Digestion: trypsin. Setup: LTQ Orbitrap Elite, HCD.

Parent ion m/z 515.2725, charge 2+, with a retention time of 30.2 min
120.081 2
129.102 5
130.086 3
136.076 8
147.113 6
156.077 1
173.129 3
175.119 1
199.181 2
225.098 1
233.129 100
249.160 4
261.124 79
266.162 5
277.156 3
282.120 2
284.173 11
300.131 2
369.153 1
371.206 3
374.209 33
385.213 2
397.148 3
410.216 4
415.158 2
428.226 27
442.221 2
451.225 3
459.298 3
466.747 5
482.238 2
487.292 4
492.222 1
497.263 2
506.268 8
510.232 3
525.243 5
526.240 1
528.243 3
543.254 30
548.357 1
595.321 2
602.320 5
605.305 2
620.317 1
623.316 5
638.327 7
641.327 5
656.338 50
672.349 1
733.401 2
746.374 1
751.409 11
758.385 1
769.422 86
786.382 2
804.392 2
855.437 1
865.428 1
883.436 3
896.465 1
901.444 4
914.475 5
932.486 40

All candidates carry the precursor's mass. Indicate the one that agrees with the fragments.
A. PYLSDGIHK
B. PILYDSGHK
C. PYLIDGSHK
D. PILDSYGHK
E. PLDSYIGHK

Best fit: C
b and y ion matches: 12 for A, 11 for B, 17 for C, 7 for D and 7 for E.

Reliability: 99%
Peak assignments: y1-18 = 129.102, y1-17 = 130.086, Y immonium = 136.076, y1 = 147.113, internal SH = 225.098, a2 = 233.129, internal YL-28 = 249.160, b2 = 261.124, y2-18 = 266.162, internal YL = 277.156, internal GSH = 282.120, y2 = 284.173, y3 = 371.206, b3 = 374.209, y7^2+ = 385.213, internal DGSH = 397.148, y4-18 = 410.216, y4 = 428.226, b8^2+ = 442.221, a4 = 459.298, y8^2+ = 466.747, b4 = 487.292, precursor-18^2+ = 506.268, y5-18 = 525.243, y5 = 543.254, b5 = 602.320, y6-18 = 638.327, b6-18 = 641.327, y6 = 656.338, b7 = 746.374, y7-18 = 751.409, y7 = 769.422, a8 = 855.437, b8-18 = 865.428, b8 = 883.436, y8-18 = 914.475, y8 = 932.486